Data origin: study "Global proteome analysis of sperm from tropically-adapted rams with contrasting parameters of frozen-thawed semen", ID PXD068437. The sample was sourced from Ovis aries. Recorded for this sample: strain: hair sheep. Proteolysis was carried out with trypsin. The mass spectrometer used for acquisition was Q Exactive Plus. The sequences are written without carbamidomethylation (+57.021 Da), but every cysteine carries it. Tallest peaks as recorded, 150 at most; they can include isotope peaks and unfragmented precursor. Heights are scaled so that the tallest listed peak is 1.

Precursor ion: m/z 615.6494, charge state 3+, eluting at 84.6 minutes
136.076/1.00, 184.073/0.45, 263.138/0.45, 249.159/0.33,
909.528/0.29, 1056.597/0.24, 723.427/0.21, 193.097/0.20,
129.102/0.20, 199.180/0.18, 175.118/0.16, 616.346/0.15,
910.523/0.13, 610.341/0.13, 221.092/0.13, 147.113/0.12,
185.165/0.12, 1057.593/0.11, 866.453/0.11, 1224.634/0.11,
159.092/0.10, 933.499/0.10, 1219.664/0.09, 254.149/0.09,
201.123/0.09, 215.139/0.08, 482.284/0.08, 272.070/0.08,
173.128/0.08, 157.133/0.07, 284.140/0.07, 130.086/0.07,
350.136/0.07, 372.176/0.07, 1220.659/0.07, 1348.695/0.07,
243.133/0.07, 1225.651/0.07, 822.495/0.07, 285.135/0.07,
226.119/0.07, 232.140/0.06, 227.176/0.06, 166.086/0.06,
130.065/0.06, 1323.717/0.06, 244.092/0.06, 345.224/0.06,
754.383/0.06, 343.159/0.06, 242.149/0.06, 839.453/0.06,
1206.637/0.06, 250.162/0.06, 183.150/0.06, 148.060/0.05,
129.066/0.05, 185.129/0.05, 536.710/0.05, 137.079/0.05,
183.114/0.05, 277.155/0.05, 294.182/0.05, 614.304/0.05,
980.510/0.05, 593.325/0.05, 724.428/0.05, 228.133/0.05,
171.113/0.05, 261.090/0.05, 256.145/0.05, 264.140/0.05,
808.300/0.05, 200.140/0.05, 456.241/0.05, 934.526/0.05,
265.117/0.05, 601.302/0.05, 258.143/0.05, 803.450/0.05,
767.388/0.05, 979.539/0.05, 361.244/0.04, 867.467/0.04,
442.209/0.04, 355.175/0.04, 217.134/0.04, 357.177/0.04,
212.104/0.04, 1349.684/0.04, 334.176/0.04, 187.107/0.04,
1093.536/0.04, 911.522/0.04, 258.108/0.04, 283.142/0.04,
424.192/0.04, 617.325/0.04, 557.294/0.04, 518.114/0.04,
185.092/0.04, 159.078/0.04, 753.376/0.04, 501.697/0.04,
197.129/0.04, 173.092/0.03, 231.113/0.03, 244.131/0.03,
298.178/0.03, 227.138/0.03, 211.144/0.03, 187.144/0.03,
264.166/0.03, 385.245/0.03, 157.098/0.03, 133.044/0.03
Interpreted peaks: 136.076 Y immonium; 137.079 Y immonium M+1; 175.118 y1; 232.140 y2; 249.159 a2; 250.162 a2 M+1; 277.155 b2; 334.176 b3; 345.224 y3; 350.136 int. GYE; 482.284 y4; 610.341 y5; 723.427 y6; 724.428 y6 M+1; 822.495 y7; 909.528 y8; 1056.597 y9; 1057.593 y9 M+1; 1219.664 y10; 1220.659 y10 M+1; 1348.695 y11
Putative peptide: YLGYEYFSVIQHLGR
How sure: firm
Modified residues: none; Precursor error: +0.4 ppm; Matched intensity: 33%; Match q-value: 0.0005; Cleavage: one end was not made by the enzyme